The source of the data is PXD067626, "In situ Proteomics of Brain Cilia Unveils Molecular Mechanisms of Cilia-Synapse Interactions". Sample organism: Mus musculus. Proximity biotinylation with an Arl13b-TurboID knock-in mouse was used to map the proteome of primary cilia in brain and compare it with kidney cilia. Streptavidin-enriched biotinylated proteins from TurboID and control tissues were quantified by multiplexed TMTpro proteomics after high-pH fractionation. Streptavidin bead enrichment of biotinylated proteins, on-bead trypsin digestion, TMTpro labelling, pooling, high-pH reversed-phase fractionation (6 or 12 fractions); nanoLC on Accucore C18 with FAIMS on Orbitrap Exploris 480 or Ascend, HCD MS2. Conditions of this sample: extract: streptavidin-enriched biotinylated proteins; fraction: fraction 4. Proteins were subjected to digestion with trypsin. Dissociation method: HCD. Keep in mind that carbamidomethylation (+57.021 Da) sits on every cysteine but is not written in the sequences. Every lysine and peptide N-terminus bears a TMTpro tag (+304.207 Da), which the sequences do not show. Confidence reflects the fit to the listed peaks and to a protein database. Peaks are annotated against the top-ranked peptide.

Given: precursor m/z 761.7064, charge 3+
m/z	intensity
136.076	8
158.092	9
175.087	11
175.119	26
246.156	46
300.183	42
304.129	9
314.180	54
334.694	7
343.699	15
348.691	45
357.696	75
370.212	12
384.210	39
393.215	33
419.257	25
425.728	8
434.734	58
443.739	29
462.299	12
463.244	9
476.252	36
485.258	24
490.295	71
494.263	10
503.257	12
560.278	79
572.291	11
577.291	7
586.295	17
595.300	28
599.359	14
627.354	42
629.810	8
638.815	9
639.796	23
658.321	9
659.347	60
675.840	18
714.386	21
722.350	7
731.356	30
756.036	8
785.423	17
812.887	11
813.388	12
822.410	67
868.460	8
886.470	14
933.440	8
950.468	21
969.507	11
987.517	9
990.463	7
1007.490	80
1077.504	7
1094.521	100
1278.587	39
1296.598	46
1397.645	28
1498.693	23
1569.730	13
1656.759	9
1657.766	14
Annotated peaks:
ion	m/z
y1 +R	175.12
y2 +A	246.16
y5 +GAE	503.26
y6 +G	560.28
y7 +V	659.35
y8 +Y	822.41
y9 +Q	950.47
y10 +G	1007.49
y11 +S	1094.52
y12 +W(+15.99)	1296.60
y13 +T	1397.65
y14 +T	1498.69
y15 +A	1569.73
y16 +S	1656.76
b1 +N	419.26
b2 +A	490.30
b3 +H	627.35
b3²⁺	314.18
b4 +S	714.39
b4²⁺	357.70
b5 +A	785.42
b5²⁺	393.22
b6 +T	886.47
b6²⁺	443.74
b7 +T	987.52
b7²⁺	494.26
b8²⁺ +W(+15.99)	595.30
b9²⁺ +S	638.82
b11²⁺ +GQ	731.36
b12²⁺ +Y	812.89
y1-NH3	158.09
y9-NH3	933.44
y10-NH3	990.46
y11-NH3	1077.50
y12-H2O	1278.59
y12-H2O²⁺	639.80
b4-H2O²⁺	348.69
b5-H2O²⁺	384.21
b6-H2O	868.46
b6-H2O²⁺	434.73
b7-H2O	969.51
b7-H2O²⁺	485.26
b8-H2O²⁺	586.30
b9-H2O²⁺	629.81
b10-H2O²⁺	658.32
b11-H2O²⁺	722.35
a2	462.30
a3	599.36
precursor-NH3³⁺	756.04
TW(+15.99) internal	304.13
immonium Y	136.08
b12²⁺+i	813.39
y16+i	1657.77
Proposed peptide: NAHSATTW(+15.99)SGQYVGGAEAR
Certainty: fairly confident
PTMs: oxidation on W8
Formula: C91[13C]7H148N28[15N]2O33
Monoisotopic mass: 2282.1001 Da
Error: -1.2 ppm
Cleavages seen: 16 of 18
Source protein: Streptavidin (P22629)
Residues: 109-127
Neutral mass: 2282.097 Da
Residues whose order the peaks leave open: G15-E17